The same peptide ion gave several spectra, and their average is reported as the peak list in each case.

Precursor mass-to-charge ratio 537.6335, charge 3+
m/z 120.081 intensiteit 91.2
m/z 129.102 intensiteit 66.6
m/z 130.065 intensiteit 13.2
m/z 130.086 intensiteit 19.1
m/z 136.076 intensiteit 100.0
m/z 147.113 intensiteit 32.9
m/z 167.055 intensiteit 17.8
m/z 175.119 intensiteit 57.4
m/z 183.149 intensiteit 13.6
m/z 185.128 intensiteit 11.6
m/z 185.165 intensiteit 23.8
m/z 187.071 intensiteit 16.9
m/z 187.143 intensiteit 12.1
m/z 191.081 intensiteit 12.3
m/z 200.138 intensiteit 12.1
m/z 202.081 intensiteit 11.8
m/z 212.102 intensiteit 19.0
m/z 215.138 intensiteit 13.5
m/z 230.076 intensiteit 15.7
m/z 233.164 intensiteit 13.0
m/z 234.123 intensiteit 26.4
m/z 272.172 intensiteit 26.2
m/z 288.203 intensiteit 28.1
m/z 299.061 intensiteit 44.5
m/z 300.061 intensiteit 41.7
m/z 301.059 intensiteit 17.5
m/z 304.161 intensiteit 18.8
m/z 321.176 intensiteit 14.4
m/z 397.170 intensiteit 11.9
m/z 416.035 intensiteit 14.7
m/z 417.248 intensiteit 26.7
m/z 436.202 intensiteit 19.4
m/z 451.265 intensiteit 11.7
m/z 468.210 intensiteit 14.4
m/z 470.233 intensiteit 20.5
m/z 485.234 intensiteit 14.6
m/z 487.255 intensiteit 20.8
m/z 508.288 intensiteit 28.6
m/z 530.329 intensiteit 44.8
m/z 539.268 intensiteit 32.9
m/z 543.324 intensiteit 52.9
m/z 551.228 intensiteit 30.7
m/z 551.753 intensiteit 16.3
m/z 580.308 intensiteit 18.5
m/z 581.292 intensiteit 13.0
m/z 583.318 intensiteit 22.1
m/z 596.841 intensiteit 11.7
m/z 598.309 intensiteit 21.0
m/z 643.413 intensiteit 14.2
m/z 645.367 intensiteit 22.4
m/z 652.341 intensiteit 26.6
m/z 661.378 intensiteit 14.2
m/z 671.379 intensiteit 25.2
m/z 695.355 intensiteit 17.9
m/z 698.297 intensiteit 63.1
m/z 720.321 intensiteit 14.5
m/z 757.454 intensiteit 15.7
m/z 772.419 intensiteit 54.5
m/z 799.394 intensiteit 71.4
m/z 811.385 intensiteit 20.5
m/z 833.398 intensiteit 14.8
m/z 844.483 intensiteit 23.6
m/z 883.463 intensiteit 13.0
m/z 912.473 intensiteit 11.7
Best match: QGEVAILQTQGLTPR (very strong, 99%)
Formula: C69H119N21O23 | Monoisotopic mass: 1609.8788 Da | Matched intensity: 19% | Bond coverage: 7 of 14 | Protein: Lipoprotein-releasing system transmembrane protein LolC (lolC, P0ADC3) | Stretches of unproven order: Q1-A5, L7-Q8, G11-T13
Assignments:
175.119: y1
272.172: y2
543.324: y5
671.379: y6
772.419: y7
485.234: b5
598.309: b6
883.463: y8-NH3
397.170: b4-NH3
468.210: b5-NH3
580.308: b6-H2O
581.292: b6-NH3

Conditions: The origin of the sample is Escherichia coli. Precursor fragmentation: HCD.